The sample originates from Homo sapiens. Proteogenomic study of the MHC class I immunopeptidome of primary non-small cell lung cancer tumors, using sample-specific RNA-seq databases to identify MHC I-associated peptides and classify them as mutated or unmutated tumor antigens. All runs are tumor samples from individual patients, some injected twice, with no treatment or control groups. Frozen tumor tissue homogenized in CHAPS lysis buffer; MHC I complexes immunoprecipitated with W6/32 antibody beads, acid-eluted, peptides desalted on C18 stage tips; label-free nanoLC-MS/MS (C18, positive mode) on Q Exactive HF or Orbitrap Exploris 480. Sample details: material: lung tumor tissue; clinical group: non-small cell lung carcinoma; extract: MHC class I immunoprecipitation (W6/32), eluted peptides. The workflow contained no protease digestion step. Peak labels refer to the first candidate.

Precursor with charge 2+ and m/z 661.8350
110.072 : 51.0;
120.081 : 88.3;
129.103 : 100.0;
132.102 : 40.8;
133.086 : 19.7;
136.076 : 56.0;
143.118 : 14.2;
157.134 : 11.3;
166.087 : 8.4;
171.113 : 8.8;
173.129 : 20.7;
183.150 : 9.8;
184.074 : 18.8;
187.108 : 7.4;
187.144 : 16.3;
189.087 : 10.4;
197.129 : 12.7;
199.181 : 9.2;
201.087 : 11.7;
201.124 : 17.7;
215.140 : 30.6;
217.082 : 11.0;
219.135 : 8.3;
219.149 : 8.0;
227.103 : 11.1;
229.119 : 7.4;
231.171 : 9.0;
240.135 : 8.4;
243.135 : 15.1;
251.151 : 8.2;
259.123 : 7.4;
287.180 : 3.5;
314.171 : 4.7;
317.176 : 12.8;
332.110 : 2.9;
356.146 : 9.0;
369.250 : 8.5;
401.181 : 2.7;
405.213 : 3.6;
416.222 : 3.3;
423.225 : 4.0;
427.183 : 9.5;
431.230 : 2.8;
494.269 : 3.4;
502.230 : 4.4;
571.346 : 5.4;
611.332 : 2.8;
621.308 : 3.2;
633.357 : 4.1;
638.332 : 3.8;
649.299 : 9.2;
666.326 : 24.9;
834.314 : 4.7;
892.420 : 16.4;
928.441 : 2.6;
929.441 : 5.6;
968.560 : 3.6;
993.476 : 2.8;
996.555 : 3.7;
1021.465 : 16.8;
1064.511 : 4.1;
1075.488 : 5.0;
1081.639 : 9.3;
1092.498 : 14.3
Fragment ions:
| m/z | ion |
|---|---|
| 132.102 | y1 |
| 231.171 | y2 |
| 405.213 | b3 |
| 666.326 | b5 |
| 892.420 | b7 |
| 1021.465 | b8 |
| 1092.498 | b9 |
| 240.135 | b2-H2O |
| 502.230 | b4-NH3 |
| 649.299 | b5-NH3 |
| 638.332 | a5 |
| 993.476 | a8 |
| 1064.511 | a9 |
| 356.146 | internal PEE |
| 427.183 | internal PEEA |
| 120.081 | imm(F) |
Putative IDs:
#1 KEFNFPEEAVL	almost certain, 99%
Mods: none
Elemental formula: C62H91N13O19
Theoretical neutral mass: 1321.6554 Da
Error: +0.0 ppm
Intensity explained: 30%
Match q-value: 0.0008
Source protein: Serine/threonine-protein phosphatase 6 regulatory subunit 1 (PPP6R1, Q9UPN7)
Taxon: Homo sapiens
Stretches of unproven order: K1-F3, N4-F5, P6-E7